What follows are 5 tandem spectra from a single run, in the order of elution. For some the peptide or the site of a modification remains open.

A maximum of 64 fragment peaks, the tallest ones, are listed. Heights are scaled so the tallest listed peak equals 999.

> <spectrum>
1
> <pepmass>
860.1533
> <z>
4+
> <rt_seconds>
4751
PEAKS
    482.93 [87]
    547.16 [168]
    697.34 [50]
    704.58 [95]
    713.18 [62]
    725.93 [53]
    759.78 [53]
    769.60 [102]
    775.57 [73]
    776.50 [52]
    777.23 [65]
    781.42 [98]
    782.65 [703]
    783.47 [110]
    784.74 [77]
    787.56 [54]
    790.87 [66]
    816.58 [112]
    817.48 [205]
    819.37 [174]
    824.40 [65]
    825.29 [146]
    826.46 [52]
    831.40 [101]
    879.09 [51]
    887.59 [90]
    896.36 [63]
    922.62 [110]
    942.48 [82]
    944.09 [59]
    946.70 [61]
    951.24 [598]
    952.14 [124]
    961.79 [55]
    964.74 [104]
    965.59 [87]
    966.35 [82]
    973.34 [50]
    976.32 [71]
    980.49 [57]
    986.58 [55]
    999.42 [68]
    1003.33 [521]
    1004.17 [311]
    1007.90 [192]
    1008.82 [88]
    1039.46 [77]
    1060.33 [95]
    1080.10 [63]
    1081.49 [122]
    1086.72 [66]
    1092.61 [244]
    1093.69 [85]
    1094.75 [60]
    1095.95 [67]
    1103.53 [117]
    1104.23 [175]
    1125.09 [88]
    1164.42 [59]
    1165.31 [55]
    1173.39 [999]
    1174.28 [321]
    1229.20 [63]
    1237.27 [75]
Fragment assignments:
942.48 y8
951.24 y17(2+)
1007.90 y18(2+)
1081.49 y19(2+)
1125.09 y20(2+)
1173.39 y21(2+)
704.58 b6
817.48 b7
964.74 b8
482.93 b8(2+)
1092.61 b9
547.16 b9(2+)
946.70 b8-H2O
1093.69 b9 13C
Top hit: FRCPEALFQPSFLGM[+15.9949]ESCGIHETTFN[+0.9840]SIMK (55%)

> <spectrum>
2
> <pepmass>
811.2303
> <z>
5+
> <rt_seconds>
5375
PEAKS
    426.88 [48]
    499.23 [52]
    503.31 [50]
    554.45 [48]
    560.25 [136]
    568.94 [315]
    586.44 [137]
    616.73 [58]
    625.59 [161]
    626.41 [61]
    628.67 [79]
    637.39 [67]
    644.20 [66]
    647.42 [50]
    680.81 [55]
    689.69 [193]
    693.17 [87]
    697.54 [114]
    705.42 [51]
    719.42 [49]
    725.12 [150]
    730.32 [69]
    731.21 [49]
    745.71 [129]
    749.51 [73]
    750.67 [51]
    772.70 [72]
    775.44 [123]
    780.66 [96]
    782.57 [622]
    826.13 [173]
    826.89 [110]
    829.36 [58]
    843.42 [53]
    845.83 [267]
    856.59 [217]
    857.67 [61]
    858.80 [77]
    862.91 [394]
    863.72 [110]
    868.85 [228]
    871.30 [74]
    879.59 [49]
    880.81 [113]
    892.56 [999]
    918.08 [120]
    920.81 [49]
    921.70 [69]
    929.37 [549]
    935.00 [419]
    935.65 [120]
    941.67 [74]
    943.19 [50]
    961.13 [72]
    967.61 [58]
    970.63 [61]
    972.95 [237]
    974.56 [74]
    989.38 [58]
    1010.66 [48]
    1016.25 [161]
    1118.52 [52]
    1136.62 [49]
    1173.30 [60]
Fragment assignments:
856.59 y8
693.17 y13(2+)
745.71 y20(3+)
826.13 y22(3+)
868.85 y23(3+)
892.56 y24(3+)
935.00 y25(3+)
637.39 b5
879.59 b7
1136.62 b9
568.94 b9(2+)
625.59 b10(2+)
689.69 b11(2+)
725.12 b12(2+)
967.61 y9-NH3
1118.52 b9-H2O
857.67 y8 13C
Top hit: KLHEEEIQELQAQIQEQHVQIDVDVSKPDLTAALR via the M+1 peak (80%)

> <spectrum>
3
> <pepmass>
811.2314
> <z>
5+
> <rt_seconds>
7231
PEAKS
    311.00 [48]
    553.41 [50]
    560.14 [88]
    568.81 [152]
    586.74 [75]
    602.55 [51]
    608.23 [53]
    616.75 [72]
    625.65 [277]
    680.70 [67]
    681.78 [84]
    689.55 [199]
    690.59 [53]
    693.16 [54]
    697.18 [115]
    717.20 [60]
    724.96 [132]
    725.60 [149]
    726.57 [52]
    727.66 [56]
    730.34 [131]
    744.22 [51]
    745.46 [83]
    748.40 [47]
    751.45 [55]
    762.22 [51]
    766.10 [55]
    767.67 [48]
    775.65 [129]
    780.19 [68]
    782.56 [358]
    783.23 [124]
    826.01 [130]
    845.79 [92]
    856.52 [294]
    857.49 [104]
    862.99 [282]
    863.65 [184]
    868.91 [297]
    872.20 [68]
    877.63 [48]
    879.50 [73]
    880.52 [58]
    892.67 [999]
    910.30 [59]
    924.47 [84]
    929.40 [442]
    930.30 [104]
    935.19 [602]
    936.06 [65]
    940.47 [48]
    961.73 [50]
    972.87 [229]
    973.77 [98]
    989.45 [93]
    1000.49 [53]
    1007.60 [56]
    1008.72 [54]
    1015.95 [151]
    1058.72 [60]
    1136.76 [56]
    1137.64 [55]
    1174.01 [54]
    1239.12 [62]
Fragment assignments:
856.52 y8
745.46 y20(3+)
826.01 y22(3+)
935.19 y25(3+)
972.87 y26(3+)
879.50 b7
1007.60 b8
568.81 b9(2+)
625.65 b10(2+)
689.55 b11(2+)
724.96 b12(2+)
748.40 b6-H2O
845.79 b14(2+) or b21-H2O(3+)
989.45 b8-H2O or y18(2+)
857.49 y8 13C
Top hit: KLHEEEIQELQAQIQEQHVQIDVDVSKPDLTAALR via the M+1 peak (35%)

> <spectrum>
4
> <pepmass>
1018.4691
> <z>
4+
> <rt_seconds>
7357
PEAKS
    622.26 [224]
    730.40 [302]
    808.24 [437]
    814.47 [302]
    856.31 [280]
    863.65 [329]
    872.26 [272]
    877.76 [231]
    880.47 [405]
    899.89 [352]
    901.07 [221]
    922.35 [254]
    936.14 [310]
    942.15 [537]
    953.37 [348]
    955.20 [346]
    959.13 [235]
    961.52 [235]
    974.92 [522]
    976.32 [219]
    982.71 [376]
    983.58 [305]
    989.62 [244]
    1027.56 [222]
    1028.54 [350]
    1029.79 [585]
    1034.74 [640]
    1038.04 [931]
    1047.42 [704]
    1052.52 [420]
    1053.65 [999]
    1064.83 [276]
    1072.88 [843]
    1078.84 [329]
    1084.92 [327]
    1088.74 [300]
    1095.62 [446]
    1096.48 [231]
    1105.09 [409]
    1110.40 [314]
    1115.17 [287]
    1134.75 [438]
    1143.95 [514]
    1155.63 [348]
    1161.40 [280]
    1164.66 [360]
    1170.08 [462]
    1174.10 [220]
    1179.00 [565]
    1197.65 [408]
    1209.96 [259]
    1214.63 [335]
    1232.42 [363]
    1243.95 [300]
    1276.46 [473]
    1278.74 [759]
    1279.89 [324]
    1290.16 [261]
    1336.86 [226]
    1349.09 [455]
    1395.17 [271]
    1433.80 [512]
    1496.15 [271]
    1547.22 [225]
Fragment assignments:
1095.62 y9
872.26 y15(2+)
1027.56 b10
1078.84 b20(2+)
1164.66 b22(2+)
1096.48 y9 13C
Top hit: SLGQNPTEAELQDMINEVDADGN(+0.98)GTIDFPEFLTMMAR (20%) / SLGQNPTEAELQDMINEVDADGNGTIDFPEFLTMMAR via the M+1 peak (10%)

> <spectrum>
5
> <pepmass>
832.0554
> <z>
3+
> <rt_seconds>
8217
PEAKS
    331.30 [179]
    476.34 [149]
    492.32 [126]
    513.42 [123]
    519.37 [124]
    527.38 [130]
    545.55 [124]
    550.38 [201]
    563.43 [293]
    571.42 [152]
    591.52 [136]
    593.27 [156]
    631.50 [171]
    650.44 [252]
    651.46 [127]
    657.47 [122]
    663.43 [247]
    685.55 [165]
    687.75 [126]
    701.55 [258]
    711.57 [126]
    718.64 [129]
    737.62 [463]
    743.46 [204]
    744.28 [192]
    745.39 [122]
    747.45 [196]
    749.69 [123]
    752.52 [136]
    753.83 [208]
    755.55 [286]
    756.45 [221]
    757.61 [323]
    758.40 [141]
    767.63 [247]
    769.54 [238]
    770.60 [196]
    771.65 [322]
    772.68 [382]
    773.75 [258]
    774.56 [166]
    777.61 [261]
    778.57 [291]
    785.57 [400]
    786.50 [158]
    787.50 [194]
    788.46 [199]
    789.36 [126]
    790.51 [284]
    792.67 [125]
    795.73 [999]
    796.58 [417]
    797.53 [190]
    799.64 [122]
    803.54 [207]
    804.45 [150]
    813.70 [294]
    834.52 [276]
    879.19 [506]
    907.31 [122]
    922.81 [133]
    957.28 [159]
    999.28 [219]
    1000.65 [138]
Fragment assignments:
476.34 y4
563.43 y5
650.44 y6
737.62 y7
785.57 y15(2+)
550.38 b5
663.43 b6
778.57 b7
790.51 y8-H2O
879.19 b16(2+) or y9
651.46 y6 13C
Top hit: LCYVALDFEQ[+0.9840]EMATAASSSSLEK (45%) / LCYVALDFEQEMATAASSSSLEK via the M+1 peak (10%)
The extra dalton could be deamidation or an isotope peak.

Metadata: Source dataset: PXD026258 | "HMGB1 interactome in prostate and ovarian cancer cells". Sample species: Homo sapiens. The sample: material: cancer cells. Proteins were proteolysed with trypsin. Fragment spectra were generated by CID and measured on LTQ Orbitrap Velos. Fragment m/z values are accurate only to about 0.5.